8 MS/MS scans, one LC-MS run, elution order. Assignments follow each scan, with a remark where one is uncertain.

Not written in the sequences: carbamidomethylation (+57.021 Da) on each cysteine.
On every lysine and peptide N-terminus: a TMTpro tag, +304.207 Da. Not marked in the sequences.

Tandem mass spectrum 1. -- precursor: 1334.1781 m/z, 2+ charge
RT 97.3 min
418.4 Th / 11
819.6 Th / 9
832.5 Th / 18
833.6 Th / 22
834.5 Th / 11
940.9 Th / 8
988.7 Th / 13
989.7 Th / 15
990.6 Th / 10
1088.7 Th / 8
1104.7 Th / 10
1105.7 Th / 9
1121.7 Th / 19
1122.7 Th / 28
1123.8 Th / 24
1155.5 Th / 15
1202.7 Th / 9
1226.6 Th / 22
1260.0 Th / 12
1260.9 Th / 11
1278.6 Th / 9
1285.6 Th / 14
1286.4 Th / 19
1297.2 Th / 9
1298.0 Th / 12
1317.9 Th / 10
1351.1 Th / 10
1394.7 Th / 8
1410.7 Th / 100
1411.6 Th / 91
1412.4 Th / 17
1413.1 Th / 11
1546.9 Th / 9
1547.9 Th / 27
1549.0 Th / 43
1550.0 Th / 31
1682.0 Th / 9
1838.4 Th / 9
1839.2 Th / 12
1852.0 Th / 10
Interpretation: VASEQSSQPTCTVGVWIDVGSR
P(correct): 0.60
Neutral mass: 2666.342 Da
Ion assignments:
418.4 Th / 11 y(4)
819.6 Th / 9 b(5)
832.5 Th / 18 y(7)
833.6 Th / 22 unassigned
834.5 Th / 11 unassigned
940.9 Th / 8 unassigned
988.7 Th / 13 y(9)
989.7 Th / 15 unassigned
990.6 Th / 10 unassigned
1088.7 Th / 8 unassigned
1104.7 Th / 10 b(8)-NH3
1105.7 Th / 9 b(8)-NH3 iso1
1121.7 Th / 19 b(8)
1122.7 Th / 28 unassigned
1123.8 Th / 24 unassigned
1155.5 Th / 15 unassigned
1202.7 Th / 9 unassigned
1226.6 Th / 22 unassigned
1260.0 Th / 12 unassigned
1260.9 Th / 11 unassigned
1278.6 Th / 9 unassigned
1285.6 Th / 14 unassigned
1286.4 Th / 19 unassigned
1297.2 Th / 9 unassigned
1298.0 Th / 12 unassigned
1317.9 Th / 10 unassigned
1351.1 Th / 10 unassigned
1394.7 Th / 8 unassigned
1410.7 Th / 100 unassigned
1411.6 Th / 91 unassigned
1412.4 Th / 17 unassigned
1413.1 Th / 11 unassigned
1546.9 Th / 9 y(14)
1547.9 Th / 27 unassigned
1549.0 Th / 43 unassigned
1550.0 Th / 31 unassigned
1682.0 Th / 9 unassigned
1838.4 Th / 9 unassigned
1839.2 Th / 12 unassigned
1852.0 Th / 10 unassigned

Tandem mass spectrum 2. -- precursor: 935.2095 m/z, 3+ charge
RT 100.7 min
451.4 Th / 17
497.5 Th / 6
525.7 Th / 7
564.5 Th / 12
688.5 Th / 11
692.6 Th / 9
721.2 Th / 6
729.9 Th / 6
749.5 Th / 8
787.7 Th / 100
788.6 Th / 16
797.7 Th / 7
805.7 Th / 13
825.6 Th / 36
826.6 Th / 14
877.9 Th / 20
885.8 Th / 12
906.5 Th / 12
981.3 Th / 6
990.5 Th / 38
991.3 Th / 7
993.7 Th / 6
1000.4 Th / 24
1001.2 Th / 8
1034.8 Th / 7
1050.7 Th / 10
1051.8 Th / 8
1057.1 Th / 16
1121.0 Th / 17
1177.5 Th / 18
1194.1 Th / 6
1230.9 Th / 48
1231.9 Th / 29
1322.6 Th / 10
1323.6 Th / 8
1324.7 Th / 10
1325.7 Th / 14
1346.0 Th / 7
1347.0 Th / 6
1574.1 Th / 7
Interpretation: LAQAHPAGPPTLDPVNDLQLK
P(correct): 0.99
From protein: Superkiller complex protein 2 (SKIC2, Q15477)
Location: 971-991
Neutral mass: 2802.607 Da
Order not shown by the fragments: A2-A4, P6-A7, P9-D13, P14-V15, N16-D17
Ion assignments:
451.4 Th / 17 y(1)
497.5 Th / 6 b(7)^2
525.7 Th / 7 unassigned
564.5 Th / 12 y(2)
688.5 Th / 11 b(4)
692.6 Th / 9 y(3)
721.2 Th / 6 unassigned
729.9 Th / 6 unassigned
749.5 Th / 8 unassigned
787.7 Th / 100 b(13)^2
788.6 Th / 16 unassigned
797.7 Th / 7 a(5)
805.7 Th / 13 y(4)
825.6 Th / 36 b(5)
826.6 Th / 14 b(5) iso1
877.9 Th / 20 y(13)^2
885.8 Th / 12 b(15)^2
906.5 Th / 12 y(14)^2
981.3 Th / 6 y(16)-H2O^2
990.5 Th / 38 y(16)^2
991.3 Th / 7 unassigned
993.7 Th / 6 b(7)
1000.4 Th / 24 b(17)^2
1001.2 Th / 8 unassigned
1034.8 Th / 7 y(6)
1050.7 Th / 10 b(8)
1051.8 Th / 8 b(8) iso1
1057.1 Th / 16 b(18)^2
1121.0 Th / 17 b(19)^2
1177.5 Th / 18 b(20)^2
1194.1 Th / 6 y(20)^2
1230.9 Th / 48 y(8)
1231.9 Th / 29 y(8) iso1
1322.6 Th / 10 unassigned
1323.6 Th / 8 unassigned
1324.7 Th / 10 unassigned
1325.7 Th / 14 unassigned
1346.0 Th / 7 unassigned
1347.0 Th / 6 unassigned
1574.1 Th / 7 b(13)

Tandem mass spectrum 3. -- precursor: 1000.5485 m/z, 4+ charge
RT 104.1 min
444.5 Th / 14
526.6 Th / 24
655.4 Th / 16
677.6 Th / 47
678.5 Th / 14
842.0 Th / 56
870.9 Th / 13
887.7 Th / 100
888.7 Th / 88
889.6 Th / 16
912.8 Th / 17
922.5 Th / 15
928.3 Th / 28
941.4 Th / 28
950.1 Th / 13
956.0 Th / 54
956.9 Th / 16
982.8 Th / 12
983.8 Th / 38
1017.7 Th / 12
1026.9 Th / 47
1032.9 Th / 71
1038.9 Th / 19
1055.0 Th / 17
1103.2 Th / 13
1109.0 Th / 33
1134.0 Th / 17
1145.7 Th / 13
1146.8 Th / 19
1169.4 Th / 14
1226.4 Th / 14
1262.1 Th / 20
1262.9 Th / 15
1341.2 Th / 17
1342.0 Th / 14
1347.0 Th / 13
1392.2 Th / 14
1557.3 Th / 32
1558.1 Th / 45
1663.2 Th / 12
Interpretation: VGGTKPAGGDFGEVLNSAANASATTTEPLPEK
P(correct): 0.90
From protein: Tumor protein D52 (TPD52, P55327)
Location: 188-219
Neutral mass: 3998.165 Da
Order not shown by the fragments: V1-K5, P6-V14, L15-N16, S17-A18, S22-E27, P28-L29, P30-K32
Ion assignments:
444.5 Th / 14 y(5)^2
526.6 Th / 24 b(5)^2
655.4 Th / 16 unassigned
677.6 Th / 47 y(3)
678.5 Th / 14 y(3) iso1
842.0 Th / 56 unassigned
870.9 Th / 13 unassigned
887.7 Th / 100 y(5)
888.7 Th / 88 unassigned
889.6 Th / 16 unassigned
912.8 Th / 17 unassigned
922.5 Th / 15 unassigned
928.3 Th / 28 unassigned
941.4 Th / 28 b(14)^2
950.1 Th / 13 unassigned
956.0 Th / 54 unassigned
956.9 Th / 16 unassigned
982.8 Th / 12 unassigned
983.8 Th / 38 unassigned
1017.7 Th / 12 unassigned
1026.9 Th / 47 unassigned
1032.9 Th / 71 unassigned
1038.9 Th / 19 unassigned
1055.0 Th / 17 b(16)^2
1103.2 Th / 13 unassigned
1109.0 Th / 33 unassigned
1134.0 Th / 17 b(18)^2
1145.7 Th / 13 unassigned
1146.8 Th / 19 unassigned
1169.4 Th / 14 b(19)^2
1226.4 Th / 14 b(20)^2
1262.1 Th / 20 b(21)^2
1262.9 Th / 15 unassigned
1341.2 Th / 17 unassigned
1342.0 Th / 14 unassigned
1347.0 Th / 13 unassigned
1392.2 Th / 14 unassigned
1557.3 Th / 32 b(27)^2
1558.1 Th / 45 unassigned
1663.2 Th / 12 unassigned

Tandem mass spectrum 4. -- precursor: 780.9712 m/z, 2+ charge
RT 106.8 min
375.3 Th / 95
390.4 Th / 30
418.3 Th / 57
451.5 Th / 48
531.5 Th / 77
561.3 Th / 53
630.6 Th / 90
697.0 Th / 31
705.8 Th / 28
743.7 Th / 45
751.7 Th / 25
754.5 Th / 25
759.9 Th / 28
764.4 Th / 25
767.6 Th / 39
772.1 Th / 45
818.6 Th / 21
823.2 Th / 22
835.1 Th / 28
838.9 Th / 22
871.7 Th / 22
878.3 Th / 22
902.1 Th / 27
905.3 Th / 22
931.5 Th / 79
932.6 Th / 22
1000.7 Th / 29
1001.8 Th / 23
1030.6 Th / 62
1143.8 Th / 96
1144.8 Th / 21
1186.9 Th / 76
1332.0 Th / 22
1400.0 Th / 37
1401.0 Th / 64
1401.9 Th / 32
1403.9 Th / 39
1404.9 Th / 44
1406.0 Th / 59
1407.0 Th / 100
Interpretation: LLVLQEADSIR
P(correct): 0.99
From protein: Centrosome-associated protein CEP250 (CEP250, Q9BV73)
Location: 1068-1078
Neutral mass: 1559.928 Da
Order not shown by the fragments: A7-D8, S9-R11
Ion assignments:
375.3 Th / 95 y(3)
390.4 Th / 30 a(1)
418.3 Th / 57 b(1)
451.5 Th / 48 unassigned
531.5 Th / 77 b(2)
561.3 Th / 53 y(5)
630.6 Th / 90 b(3)
697.0 Th / 31 unassigned
705.8 Th / 28 unassigned
743.7 Th / 45 b(4)
751.7 Th / 25 unassigned
754.5 Th / 25 unassigned
759.9 Th / 28 unassigned
764.4 Th / 25 unassigned
767.6 Th / 39 unassigned
772.1 Th / 45 precursor-H2O^2
818.6 Th / 21 y(7)
823.2 Th / 22 unassigned
835.1 Th / 28 unassigned
838.9 Th / 22 unassigned
871.7 Th / 22 b(5)
878.3 Th / 22 unassigned
902.1 Th / 27 unassigned
905.3 Th / 22 unassigned
931.5 Th / 79 y(8)
932.6 Th / 22 y(8) iso1
1000.7 Th / 29 b(6)
1001.8 Th / 23 unassigned
1030.6 Th / 62 y(9)
1143.8 Th / 96 y(10)
1144.8 Th / 21 y(10) iso1
1186.9 Th / 76 b(8)
1332.0 Th / 22 unassigned
1400.0 Th / 37 unassigned
1401.0 Th / 64 unassigned
1401.9 Th / 32 unassigned
1403.9 Th / 39 unassigned
1404.9 Th / 44 unassigned
1406.0 Th / 59 unassigned
1407.0 Th / 100 unassigned

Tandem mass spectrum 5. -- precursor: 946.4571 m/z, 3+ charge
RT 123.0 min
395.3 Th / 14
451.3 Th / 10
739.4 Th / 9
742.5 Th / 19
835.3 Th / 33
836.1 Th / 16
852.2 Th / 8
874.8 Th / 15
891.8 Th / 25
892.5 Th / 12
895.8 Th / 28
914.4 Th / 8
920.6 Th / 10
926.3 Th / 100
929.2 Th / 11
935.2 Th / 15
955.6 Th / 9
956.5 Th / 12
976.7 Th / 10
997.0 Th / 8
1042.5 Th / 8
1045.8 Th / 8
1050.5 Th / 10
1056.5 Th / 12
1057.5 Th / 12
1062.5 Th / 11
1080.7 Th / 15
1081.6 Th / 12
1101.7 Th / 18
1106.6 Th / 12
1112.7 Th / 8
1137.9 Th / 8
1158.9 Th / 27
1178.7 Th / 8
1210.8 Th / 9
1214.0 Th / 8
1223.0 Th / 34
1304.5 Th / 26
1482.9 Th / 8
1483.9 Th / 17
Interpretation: QSFQEGVCEIWLTSEDTGAYGR
P(correct): 0.90
From protein: Threonylcarbamoyladenosine tRNA methylthiotransferase (CDKAL1, Q5VV42)
Location: 244-265
Neutral mass: 2836.349 Da
Order not shown by the fragments: Q1-G6, C8-I10, S14-E15, D16-A19, Y20-R22
Ion assignments:
395.3 Th / 14 y(3)
451.3 Th / 10 unassigned
739.4 Th / 9 y(7)
742.5 Th / 19 unassigned
835.3 Th / 33 b(11)^2
836.1 Th / 16 unassigned
852.2 Th / 8 unassigned
874.8 Th / 15 unassigned
891.8 Th / 25 b(12)^2
892.5 Th / 12 unassigned
895.8 Th / 28 unassigned
914.4 Th / 8 unassigned
920.6 Th / 10 unassigned
926.3 Th / 100 unassigned
929.2 Th / 11 y(16)^2
935.2 Th / 15 unassigned
955.6 Th / 9 y(9)
956.5 Th / 12 unassigned
976.7 Th / 10 b(14)-H2O^2
997.0 Th / 8 unassigned
1042.5 Th / 8 unassigned
1045.8 Th / 8 unassigned
1050.5 Th / 10 b(15)^2
1056.5 Th / 12 y(10)
1057.5 Th / 12 unassigned
1062.5 Th / 11 b(7)-H2O
1080.7 Th / 15 b(7)
1081.6 Th / 12 b(7) iso1
1101.7 Th / 18 unassigned
1106.6 Th / 12 unassigned
1112.7 Th / 8 unassigned
1137.9 Th / 8 unassigned
1158.9 Th / 27 unassigned
1178.7 Th / 8 unassigned
1210.8 Th / 9 unassigned
1214.0 Th / 8 unassigned
1223.0 Th / 34 unassigned
1304.5 Th / 26 unassigned
1482.9 Th / 8 b(10)
1483.9 Th / 17 unassigned

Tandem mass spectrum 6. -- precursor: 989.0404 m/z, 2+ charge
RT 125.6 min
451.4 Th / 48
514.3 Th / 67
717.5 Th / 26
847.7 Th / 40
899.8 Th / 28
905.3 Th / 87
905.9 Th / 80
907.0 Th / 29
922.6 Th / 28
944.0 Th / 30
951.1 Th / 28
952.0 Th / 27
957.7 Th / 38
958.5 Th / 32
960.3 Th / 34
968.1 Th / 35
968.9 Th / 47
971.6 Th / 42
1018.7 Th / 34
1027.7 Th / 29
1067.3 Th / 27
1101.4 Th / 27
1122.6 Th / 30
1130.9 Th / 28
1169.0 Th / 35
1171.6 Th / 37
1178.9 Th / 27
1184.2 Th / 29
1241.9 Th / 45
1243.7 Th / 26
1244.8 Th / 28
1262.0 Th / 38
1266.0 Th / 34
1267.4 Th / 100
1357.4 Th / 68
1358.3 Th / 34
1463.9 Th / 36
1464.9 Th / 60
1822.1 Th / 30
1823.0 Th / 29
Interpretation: VDVVCLASLSDPELR
P(correct): 0.60
Neutral mass: 1976.066 Da
Ion assignments:
451.4 Th / 48 unassigned
514.3 Th / 67 y(4)
717.5 Th / 26 b(4)
847.7 Th / 40 unassigned
899.8 Th / 28 y(8)-NH3
905.3 Th / 87 unassigned
905.9 Th / 80 unassigned
907.0 Th / 29 unassigned
922.6 Th / 28 unassigned
944.0 Th / 30 unassigned
951.1 Th / 28 unassigned
952.0 Th / 27 unassigned
957.7 Th / 38 unassigned
958.5 Th / 32 unassigned
960.3 Th / 34 unassigned
968.1 Th / 35 unassigned
968.9 Th / 47 unassigned
971.6 Th / 42 unassigned
1018.7 Th / 34 unassigned
1027.7 Th / 29 unassigned
1067.3 Th / 27 unassigned
1101.4 Th / 27 unassigned
1122.6 Th / 30 unassigned
1130.9 Th / 28 b(8)-H2O
1169.0 Th / 35 unassigned
1171.6 Th / 37 unassigned
1178.9 Th / 27 unassigned
1184.2 Th / 29 unassigned
1241.9 Th / 45 unassigned
1243.7 Th / 26 y(11)-NH3 or b(9)-H2O
1244.8 Th / 28 unassigned
1262.0 Th / 38 b(9)
1266.0 Th / 34 unassigned
1267.4 Th / 100 unassigned
1357.4 Th / 68 unassigned
1358.3 Th / 34 unassigned
1463.9 Th / 36 b(11)
1464.9 Th / 60 unassigned
1822.1 Th / 30 unassigned
1823.0 Th / 29 unassigned

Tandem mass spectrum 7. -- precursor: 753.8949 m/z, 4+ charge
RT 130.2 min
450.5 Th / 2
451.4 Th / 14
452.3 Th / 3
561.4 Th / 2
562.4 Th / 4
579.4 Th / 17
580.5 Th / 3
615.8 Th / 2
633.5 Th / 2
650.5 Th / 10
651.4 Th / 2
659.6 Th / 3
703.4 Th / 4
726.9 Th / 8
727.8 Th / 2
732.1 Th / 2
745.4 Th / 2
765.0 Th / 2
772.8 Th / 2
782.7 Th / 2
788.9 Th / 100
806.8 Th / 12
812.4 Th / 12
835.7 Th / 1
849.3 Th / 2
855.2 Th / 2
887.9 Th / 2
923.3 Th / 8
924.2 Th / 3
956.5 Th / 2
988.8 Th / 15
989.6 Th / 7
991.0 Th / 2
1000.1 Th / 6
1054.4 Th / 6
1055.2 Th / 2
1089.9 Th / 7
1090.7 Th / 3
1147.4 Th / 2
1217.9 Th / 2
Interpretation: ILQEYVEHQVDDAMMANAAQK
P(correct): 0.99
From protein: Asparagine synthetase [glutamine-hydrolyzing] (ASNS, P08243)
Location: 484-504
Neutral mass: 3011.550 Da
Order not shown by the fragments: I1-A13, M15-A18
Ion assignments:
450.5 Th / 2 unassigned
451.4 Th / 14 y(1)
452.3 Th / 3 y(1) iso1
561.4 Th / 2 unassigned
562.4 Th / 4 y(2)-NH3
579.4 Th / 17 y(2)
580.5 Th / 3 y(2) iso1
615.8 Th / 2 unassigned
633.5 Th / 2 unassigned
650.5 Th / 10 y(3)
651.4 Th / 2 y(3) iso1
659.6 Th / 3 unassigned
703.4 Th / 4 unassigned
726.9 Th / 8 unassigned
727.8 Th / 2 unassigned
732.1 Th / 2 unassigned
745.4 Th / 2 unassigned
765.0 Th / 2 unassigned
772.8 Th / 2 unassigned
782.7 Th / 2 unassigned
788.9 Th / 100 unassigned
806.8 Th / 12 unassigned
812.4 Th / 12 unassigned
835.7 Th / 1 unassigned
849.3 Th / 2 unassigned
855.2 Th / 2 unassigned
887.9 Th / 2 unassigned
923.3 Th / 8 b(13)^2
924.2 Th / 3 unassigned
956.5 Th / 2 unassigned
988.8 Th / 15 b(14)^2
989.6 Th / 7 unassigned
991.0 Th / 2 unassigned
1000.1 Th / 6 unassigned
1054.4 Th / 6 unassigned
1055.2 Th / 2 unassigned
1089.9 Th / 7 unassigned
1090.7 Th / 3 unassigned
1147.4 Th / 2 unassigned
1217.9 Th / 2 unassigned

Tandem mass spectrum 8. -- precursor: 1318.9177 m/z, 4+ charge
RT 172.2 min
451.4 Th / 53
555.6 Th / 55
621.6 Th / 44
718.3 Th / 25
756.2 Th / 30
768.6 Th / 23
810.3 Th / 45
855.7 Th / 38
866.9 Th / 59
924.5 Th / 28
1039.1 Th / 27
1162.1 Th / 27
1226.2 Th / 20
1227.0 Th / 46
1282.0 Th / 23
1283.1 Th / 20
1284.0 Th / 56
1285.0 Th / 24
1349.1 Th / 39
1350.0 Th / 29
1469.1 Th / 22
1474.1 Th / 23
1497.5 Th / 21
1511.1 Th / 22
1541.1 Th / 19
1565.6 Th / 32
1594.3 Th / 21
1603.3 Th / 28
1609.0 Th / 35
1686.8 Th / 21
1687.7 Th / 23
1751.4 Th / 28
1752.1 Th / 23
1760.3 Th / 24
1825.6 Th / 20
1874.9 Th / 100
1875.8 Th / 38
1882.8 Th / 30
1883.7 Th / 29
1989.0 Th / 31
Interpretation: TASIKPEVALLDTQDMENM[Oxidation]SDDDGWEFVNLGDQQSFGIK
P(correct): 0.80
Next best: TASIKPEVALLDTQDM[Oxidation]ENMSDDDGWEFVNLGDQQSFGIK (prob. 0.10)
From protein: Importin-5 (IPO5, O00410)
Location: 633-671
Neutral mass: 5271.642 Da
Ion assignments (best match):
451.4 Th / 53 y(1)
555.6 Th / 55 b(5)^2
621.6 Th / 44 y(3)
718.3 Th / 25 b(8)^2
756.2 Th / 30 y(11)^2
768.6 Th / 23 y(4)
810.3 Th / 45 b(10)^2
855.7 Th / 38 y(5)
866.9 Th / 59 b(11)^2
924.5 Th / 28 b(12)^2
1039.1 Th / 27 b(14)^2
1162.1 Th / 27 b(16)^2
1226.2 Th / 20 b(17)^2
1227.0 Th / 46 y(8)
1282.0 Th / 23 unassigned
1283.1 Th / 20 unassigned
1284.0 Th / 56 y(9)
1285.0 Th / 24 y(9) iso1
1349.1 Th / 39 unassigned
1350.0 Th / 29 unassigned
1469.1 Th / 22 unassigned
1474.1 Th / 23 unassigned
1497.5 Th / 21 unassigned
1511.1 Th / 22 y(11)
1541.1 Th / 19 unassigned
1565.6 Th / 32 unassigned
1594.3 Th / 21 unassigned
1603.3 Th / 28 unassigned
1609.0 Th / 35 unassigned
1686.8 Th / 21 unassigned
1687.7 Th / 23 unassigned
1751.4 Th / 28 unassigned
1752.1 Th / 23 unassigned
1760.3 Th / 24 unassigned
1825.6 Th / 20 unassigned
1874.9 Th / 100 unassigned
1875.8 Th / 38 unassigned
1882.8 Th / 30 unassigned
1883.7 Th / 29 unassigned
1989.0 Th / 31 unassigned

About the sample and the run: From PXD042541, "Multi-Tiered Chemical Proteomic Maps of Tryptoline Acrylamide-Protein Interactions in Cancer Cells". The sample was sourced from Homo sapiens. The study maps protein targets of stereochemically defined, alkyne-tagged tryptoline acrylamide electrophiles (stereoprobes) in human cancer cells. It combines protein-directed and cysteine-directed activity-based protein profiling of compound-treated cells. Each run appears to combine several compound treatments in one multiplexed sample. The sample: strain: Ramos; material: cells. Enzyme: trypsin. MS/MS fragmentation: CID. Expect fragment mass errors of up to 0.5 m/z.